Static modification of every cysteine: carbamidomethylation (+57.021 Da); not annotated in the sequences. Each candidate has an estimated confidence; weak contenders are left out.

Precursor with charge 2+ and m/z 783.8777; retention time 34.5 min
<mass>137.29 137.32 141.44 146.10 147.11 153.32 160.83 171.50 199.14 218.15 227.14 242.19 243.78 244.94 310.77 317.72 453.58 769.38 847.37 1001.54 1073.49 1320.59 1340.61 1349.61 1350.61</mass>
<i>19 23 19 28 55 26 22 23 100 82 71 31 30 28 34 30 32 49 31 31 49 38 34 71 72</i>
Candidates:
- [Delta:H(2)C(2)]-SLFNENRADFEAK - very weak, 35%
- anything else - moderate, 65%
Matched peaks: 147.11 = y1, 199.14 = a2, 218.15 = y2, 227.14 = b2, 1073.49 = b9, 1340.61 = y11, 1349.61 = b11, 1350.61 = b11 iso1

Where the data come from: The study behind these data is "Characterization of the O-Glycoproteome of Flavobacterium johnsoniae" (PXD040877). The sample was prepared from Flavobacterium johnsoniae UW101. Proteins were cut into peptides with trypsin. Run on Orbitrap Fusion Lumos.